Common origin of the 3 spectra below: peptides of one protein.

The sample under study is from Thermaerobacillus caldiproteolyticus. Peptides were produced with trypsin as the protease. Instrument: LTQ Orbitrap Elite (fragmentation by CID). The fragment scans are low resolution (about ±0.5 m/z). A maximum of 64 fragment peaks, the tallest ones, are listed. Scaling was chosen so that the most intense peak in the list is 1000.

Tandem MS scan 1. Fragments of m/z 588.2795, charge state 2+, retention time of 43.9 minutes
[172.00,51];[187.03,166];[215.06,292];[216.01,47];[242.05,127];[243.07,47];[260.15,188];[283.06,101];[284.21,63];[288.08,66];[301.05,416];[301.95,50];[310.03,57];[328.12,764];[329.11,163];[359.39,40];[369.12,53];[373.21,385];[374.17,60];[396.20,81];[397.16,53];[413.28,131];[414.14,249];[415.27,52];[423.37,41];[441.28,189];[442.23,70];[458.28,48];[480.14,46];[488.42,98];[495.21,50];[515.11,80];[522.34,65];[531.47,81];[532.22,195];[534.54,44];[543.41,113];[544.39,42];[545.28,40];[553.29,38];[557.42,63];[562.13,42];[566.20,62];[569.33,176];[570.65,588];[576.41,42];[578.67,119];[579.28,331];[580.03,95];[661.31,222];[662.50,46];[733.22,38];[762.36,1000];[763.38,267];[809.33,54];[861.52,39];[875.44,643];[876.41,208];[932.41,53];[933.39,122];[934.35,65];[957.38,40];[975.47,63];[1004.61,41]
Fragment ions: {"172.00": "b(2)", "283.06": "b(3)-H2O", "288.08": "y(2)", "301.05": "b(3)", "396.20": "b(4)-H2O", "414.14": "b(4)", "415.27": "b(4) isotope", "531.47": "y(9)++", "532.22": "y(4)", "579.28": "precursor-H2O++", "661.31": "y(5)", "662.50": "y(5) isotope", "762.36": "y(6)", "763.38": "y(6) isotope", "875.44": "y(7)", "876.41": "y(7) isotope", "1004.61": "y(8)"}
Leading candidate: NGEITEDELR, 99%

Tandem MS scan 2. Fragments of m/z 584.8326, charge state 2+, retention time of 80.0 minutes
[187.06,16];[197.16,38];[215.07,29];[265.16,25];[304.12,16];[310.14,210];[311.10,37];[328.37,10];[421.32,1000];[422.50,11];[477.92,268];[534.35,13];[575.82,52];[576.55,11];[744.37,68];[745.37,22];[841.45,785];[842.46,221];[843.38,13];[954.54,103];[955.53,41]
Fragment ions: {"197.16": "b(2)-H2O", "215.07": "b(2)", "304.12": "y(2)", "310.14": "b(3)-H2O", "421.32": "y(7)++", "477.92": "y(8)++", "534.35": "y(4)", "575.82": "precursor-H2O++", "744.37": "y(6)", "745.37": "y(6) isotope", "841.45": "y(7)", "842.46": "y(7) isotope", "954.54": "y(8)", "955.53": "y(8) isotope"}
Leading candidate: ITIPPLTEER, 99%

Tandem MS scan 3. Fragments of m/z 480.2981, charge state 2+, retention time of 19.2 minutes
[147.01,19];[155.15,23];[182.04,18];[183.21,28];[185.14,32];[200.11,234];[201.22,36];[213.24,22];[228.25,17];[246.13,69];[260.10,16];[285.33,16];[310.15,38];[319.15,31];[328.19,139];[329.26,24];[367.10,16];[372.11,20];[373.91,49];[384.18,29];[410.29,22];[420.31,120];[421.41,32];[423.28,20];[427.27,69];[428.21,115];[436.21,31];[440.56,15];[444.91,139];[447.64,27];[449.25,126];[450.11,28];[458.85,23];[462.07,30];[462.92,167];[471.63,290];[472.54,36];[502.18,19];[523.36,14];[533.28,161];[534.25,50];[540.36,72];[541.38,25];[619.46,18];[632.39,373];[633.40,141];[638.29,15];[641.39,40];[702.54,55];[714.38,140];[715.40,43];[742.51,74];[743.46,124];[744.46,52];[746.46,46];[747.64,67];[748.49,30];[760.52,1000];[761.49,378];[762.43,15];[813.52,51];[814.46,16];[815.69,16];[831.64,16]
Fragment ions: {"183.21": "b(2)-NH3", "200.11": "b(2)", "310.15": "b(3)-H2O", "319.15": "y(3)", "328.19": "b(3)", "410.29": "b(4)-NH3", "420.31": "y(4)", "421.41": "y(4) isotope", "427.27": "b(4)", "444.91": "y(8)++", "471.63": "precursor-H2O++", "533.28": "y(5)", "534.25": "y(5) isotope", "540.36": "b(5)", "541.38": "b(5) isotope", "632.39": "y(6)", "633.40": "y(6) isotope", "641.39": "b(6)", "743.46": "y(7)-NH3", "744.46": "y(7)-NH3 isotope", "760.52": "y(7)", "761.49": "y(7) isotope", "813.52": "b(8)", "814.46": "b(8) isotope"}
Leading candidate: AKQVLTTAK, 99%

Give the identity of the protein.
Ribosome-recycling factor (frr, A0A7V9Z4P4).

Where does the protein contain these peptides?
AKQVLTTAK (2-10), ITIPPLTEER (100-109), NGEITEDELR (145-154).

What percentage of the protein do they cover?
Out of 185 residues, 29; that is 16%.